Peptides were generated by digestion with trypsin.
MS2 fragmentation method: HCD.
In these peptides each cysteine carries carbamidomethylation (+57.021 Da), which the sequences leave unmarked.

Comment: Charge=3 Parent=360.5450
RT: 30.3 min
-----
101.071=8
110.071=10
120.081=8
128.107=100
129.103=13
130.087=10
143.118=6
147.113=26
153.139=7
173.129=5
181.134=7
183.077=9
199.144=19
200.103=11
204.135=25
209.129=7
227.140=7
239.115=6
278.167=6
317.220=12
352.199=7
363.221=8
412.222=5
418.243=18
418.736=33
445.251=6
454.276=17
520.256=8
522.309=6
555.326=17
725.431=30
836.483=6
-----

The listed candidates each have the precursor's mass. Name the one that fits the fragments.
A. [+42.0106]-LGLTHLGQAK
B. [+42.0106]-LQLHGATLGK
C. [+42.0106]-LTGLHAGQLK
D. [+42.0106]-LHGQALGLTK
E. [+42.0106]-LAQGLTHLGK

[+42.0106]-LAQGLTHLGK, candidate E. b and y ions matched to peaks: 1 for A, 3 for B, 1 for C, 1 for D and 10 for E.

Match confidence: very strong, 99%
Peak identities: y1 (147.113); y2 (204.135); y3 (317.220); y4 (454.276); y5 (555.326); y5 2+ (278.167); y7 (725.431); y7 2+ (363.221); b2 (227.140); b4 (412.222); y1-H2O (129.103); y1-NH3 (130.087); y8-H2O 2+ (418.243); y8-NH3 2+ (418.736); b2-H2O (209.129); a1 (128.107); a2 (199.144); int. AQ (200.103); int. TH (239.115); int. LTH (352.199); imm(Q) (101.071); imm(H) (110.071)